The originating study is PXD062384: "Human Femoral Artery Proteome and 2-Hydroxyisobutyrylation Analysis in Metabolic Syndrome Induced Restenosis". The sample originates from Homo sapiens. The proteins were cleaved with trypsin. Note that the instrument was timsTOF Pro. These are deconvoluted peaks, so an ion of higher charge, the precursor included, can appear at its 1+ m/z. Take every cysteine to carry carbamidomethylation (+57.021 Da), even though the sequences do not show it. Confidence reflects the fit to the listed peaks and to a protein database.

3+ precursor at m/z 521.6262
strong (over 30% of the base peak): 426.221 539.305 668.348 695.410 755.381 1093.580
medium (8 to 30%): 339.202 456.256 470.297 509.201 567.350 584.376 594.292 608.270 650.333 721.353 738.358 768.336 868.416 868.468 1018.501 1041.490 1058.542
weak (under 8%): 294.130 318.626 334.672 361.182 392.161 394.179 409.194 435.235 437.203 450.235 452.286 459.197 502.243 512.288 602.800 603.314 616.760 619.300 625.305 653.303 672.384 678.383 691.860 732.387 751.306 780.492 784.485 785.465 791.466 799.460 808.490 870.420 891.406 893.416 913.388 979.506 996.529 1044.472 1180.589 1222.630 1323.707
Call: KLVEPQISELNHR
Match probability: 0.99
PTMs: none; Formula: C68H115N21O21; Monoisotopic mass: 1561.8576 Da; Precursor mass error: -0.6 ppm; Matched intensity: 55%; Cleavages seen: 8 of 12; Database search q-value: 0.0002; From protein: Dystrophin (DMD, P11532); Position in protein: 1751-1763; Measured neutral mass: 1561.857 Da
Fragment ions:
m/z 755.381: y(6)
m/z 668.348: y(5)
m/z 539.305: y(4)
m/z 426.221: y(3)
m/z 695.410: b(6)
m/z 1093.580: y(9)
m/z 470.297: b(4)
m/z 868.468: y(7)
m/z 567.350: b(5)
m/z 650.333: y(5)-H2O
m/z 738.358: y(6)-NH3
m/z 339.202: b(6)-H2O^2
m/z 452.286: b(4)-H2O
m/z 979.506: y(8)-NH3
m/z 808.490: b(7)
m/z 334.672: y(5)^2
m/z 1222.630: y(10)
m/z 678.383: b(6)-NH3
m/z 409.194: y(3)-NH3
m/z 791.466: b(7)-NH3
m/z 996.529: y(8)
m/z 602.800: y(10)-H2O^2